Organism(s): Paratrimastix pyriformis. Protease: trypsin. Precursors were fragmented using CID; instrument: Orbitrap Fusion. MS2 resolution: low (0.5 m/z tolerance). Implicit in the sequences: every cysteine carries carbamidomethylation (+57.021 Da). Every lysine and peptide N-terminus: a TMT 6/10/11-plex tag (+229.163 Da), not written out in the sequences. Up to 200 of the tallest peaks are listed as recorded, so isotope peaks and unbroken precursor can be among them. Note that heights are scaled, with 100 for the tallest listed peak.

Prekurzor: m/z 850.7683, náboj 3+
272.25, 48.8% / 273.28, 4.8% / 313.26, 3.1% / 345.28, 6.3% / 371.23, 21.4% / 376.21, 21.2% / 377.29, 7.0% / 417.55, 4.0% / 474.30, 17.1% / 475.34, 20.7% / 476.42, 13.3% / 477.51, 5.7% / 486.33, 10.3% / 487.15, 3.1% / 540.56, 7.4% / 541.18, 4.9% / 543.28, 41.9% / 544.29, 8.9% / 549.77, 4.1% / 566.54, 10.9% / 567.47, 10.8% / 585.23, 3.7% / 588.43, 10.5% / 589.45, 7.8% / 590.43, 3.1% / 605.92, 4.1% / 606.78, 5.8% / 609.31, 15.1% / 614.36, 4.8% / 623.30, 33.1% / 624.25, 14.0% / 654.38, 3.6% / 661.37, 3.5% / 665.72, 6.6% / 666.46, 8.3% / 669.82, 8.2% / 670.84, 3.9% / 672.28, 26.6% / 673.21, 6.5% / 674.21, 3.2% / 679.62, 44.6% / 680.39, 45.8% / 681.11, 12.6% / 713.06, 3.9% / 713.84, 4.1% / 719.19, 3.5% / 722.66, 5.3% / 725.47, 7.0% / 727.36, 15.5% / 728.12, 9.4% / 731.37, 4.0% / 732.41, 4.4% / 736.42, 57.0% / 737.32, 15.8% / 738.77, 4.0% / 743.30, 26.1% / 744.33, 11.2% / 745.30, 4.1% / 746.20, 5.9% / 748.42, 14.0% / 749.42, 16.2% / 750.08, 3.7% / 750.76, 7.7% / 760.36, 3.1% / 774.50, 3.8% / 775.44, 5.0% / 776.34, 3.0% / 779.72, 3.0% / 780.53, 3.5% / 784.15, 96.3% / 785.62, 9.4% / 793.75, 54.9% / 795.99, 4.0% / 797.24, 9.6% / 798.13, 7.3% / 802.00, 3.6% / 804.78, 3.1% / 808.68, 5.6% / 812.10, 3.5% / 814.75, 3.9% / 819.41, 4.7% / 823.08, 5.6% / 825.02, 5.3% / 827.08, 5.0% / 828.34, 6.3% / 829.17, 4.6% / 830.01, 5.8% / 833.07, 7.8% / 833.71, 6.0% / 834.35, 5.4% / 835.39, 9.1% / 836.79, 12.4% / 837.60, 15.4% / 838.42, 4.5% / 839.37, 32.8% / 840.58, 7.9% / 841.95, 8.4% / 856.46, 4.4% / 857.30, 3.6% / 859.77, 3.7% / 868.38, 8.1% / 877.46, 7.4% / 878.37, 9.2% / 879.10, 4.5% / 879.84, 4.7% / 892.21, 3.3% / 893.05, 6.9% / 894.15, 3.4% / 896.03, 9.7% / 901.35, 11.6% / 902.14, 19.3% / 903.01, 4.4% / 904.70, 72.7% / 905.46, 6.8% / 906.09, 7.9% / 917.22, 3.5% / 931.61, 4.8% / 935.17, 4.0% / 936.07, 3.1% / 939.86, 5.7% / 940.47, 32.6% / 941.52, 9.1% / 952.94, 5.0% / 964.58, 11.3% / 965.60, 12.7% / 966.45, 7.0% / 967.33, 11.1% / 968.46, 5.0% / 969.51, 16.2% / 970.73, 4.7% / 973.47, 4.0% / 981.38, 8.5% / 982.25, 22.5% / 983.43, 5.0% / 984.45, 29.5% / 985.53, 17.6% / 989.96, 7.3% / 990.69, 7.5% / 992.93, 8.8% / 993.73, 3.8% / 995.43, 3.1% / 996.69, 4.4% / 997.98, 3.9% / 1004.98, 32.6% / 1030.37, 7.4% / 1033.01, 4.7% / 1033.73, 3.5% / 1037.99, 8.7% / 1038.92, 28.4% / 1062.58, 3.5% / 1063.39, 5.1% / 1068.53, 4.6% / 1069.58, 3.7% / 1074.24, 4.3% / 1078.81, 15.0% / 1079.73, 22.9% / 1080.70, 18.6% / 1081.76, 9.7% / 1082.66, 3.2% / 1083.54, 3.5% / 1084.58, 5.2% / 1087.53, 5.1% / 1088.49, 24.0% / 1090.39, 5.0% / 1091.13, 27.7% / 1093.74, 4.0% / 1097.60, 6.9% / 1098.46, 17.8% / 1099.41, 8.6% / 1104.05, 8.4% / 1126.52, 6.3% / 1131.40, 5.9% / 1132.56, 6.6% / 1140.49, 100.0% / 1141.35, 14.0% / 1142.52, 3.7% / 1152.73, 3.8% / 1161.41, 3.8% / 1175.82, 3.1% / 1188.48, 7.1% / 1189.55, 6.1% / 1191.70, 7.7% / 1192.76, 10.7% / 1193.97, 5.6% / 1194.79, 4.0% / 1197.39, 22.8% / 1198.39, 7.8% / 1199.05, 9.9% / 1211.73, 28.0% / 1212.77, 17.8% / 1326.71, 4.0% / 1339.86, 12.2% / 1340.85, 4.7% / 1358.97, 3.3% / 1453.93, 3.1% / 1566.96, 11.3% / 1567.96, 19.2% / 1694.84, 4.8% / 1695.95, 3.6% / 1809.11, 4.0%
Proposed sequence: EDPPEATEIQNIQLAEGDVPR (confident)
Modifications: only the fixed ones
Chemical formula: C106[13C]4H177N28[15N]O40
Error: +0.7 ppm
Backbone bonds with an ion: 14 of 20
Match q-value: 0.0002
Annotation: 272.25: y2, 371.23: y3, 474.30: b2, 486.33: y4, 487.15: y4 13C, 543.28: y5, 544.29: y5 13C, 672.28: y6, 673.21: y6 13C, 727.36: b11^2 or y13^2, 743.30: y7, 744.33: y7 13C, 784.15: b12^2, 797.24: b5, 839.37: b13-H2O^2 or y8-NH3, 841.95: y15^2, 856.46: y8, 868.38: b6, 904.70: b14^2, 940.47: b15^2, 969.51: b7, 984.45: y9, 985.53: y9 13C, 1004.98: b16^2, 1038.92: y19^2, 1097.60: y10, 1098.46: b8, 1099.41: b8 13C, 1140.49: b19^2, 1211.73: y11 or b9, 1339.86: y12 or b10, 1566.96: b12, 1694.84: b13, 1695.95: b13 13C